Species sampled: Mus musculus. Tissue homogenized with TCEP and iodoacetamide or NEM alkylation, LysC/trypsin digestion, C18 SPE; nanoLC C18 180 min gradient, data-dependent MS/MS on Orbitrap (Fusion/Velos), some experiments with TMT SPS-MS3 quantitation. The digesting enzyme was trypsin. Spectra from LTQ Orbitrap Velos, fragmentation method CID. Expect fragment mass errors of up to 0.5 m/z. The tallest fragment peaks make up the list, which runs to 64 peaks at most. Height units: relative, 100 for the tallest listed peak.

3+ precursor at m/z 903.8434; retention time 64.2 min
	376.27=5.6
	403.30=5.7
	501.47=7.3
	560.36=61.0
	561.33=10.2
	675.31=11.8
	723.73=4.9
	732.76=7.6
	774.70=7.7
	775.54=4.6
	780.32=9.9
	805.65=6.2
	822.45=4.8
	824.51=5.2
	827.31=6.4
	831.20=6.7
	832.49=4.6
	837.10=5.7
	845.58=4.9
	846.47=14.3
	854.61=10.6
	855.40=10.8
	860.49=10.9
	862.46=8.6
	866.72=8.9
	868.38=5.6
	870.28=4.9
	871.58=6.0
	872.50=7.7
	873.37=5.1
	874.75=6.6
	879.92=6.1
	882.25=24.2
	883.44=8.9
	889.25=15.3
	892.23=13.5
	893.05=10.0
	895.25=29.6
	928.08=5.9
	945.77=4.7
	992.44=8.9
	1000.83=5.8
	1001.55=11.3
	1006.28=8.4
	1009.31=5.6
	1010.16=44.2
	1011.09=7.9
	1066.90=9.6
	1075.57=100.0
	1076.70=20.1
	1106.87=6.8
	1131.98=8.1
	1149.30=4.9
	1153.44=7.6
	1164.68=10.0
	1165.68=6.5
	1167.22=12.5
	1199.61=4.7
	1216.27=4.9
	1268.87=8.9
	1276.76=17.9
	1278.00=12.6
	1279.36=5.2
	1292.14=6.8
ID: [TMT6plex]-FAK[TMT6plex]PVYPGQTLQTE[Dehydrated]M[Oxidation]WK[TMT6plex]
Reliability: 50%
Competing matches: [TMT6plex]-FAK[TMT6plex]PVYPGQTLQT[Dehydrated]EM[Oxidation]WK[TMT6plex] (prob. 35%)
Localization is not certain.
Protein match: Peroxisomal multifunctional enzyme type 2 (Hsd17b4, P51660)
Protein's organism: Mus musculus
Ions assigned (top candidate): y1 = 376.27, y12++ = 855.40, y15++ = 1131.98, y16++ = 1167.22, b3 = 805.65, b3++ = 403.30, b5++ = 501.47, b6 = 1164.68, b10++ = 774.70, b11++ = 831.20, b12++ = 895.25, b13++ = 945.77, b5 or b14++ = 1001.55, b6 M+1 = 1165.68